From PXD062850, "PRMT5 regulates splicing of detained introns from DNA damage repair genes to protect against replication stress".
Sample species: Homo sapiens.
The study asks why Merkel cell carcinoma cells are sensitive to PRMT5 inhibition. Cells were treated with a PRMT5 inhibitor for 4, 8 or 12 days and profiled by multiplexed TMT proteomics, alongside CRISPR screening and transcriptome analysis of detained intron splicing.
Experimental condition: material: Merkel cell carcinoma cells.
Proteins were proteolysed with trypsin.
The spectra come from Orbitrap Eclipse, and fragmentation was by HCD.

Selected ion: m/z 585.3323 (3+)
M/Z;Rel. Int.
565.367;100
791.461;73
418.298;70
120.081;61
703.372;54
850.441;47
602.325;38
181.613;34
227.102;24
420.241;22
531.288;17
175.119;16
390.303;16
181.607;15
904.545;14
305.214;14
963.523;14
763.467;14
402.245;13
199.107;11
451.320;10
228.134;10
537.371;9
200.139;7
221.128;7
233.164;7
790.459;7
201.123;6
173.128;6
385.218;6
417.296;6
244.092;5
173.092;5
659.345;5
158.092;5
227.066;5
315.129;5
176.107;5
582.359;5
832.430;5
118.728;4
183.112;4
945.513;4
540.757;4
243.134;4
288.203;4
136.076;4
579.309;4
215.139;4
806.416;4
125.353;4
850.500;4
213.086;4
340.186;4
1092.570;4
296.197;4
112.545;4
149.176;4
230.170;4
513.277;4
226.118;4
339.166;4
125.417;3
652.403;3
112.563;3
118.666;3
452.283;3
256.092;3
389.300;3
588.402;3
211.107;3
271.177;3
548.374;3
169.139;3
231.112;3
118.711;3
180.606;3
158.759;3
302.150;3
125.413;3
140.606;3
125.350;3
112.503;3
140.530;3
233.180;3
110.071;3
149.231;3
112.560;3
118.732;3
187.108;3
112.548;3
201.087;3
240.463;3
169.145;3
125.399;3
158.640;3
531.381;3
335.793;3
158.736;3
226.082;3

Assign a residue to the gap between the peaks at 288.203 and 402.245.
Gap 114.042: asparagine (N), residue mass 114.043.

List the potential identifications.
[+304.2071]-LFPELFTAENLR
Conf.: very high, 99%

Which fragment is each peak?
imm. F 120.081, y_1-NH3 158.092, int(TA) 173.092, y_1 175.119, int(PE-CO) 199.107, int(NL-CO) 200.139, int(AE) 201.087, int(EL-CO) 215.139, int(EN-H2O) 226.082, int(PE) 227.102, int(NL) 228.134, int(EL) 243.134, int(EN) 244.092, y_2-NH3 271.177, y_2 288.203, cleaved tag 305.214, int(AEN) 315.129, int(PEL) 340.186, y_3-NH3 385.218, a_1 390.303, y_3 402.245, b_1 418.298, y_4-H2O 513.277, y_4 531.288, a_2 537.371, b_2 565.367, y_5 602.325, y_6 703.372, a_4 763.467, b_4 791.461, y_7-H2O 832.430, y_7 850.441, b_5 904.545, y_8-H2O 945.513, y_8 963.523, y_9 1092.570

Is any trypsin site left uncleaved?
No site was missed.

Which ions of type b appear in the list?
b1, b2, b4 and b5.

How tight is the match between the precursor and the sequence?
Referenced to the computed m/z of 585.3318, the error is +0.9 ppm.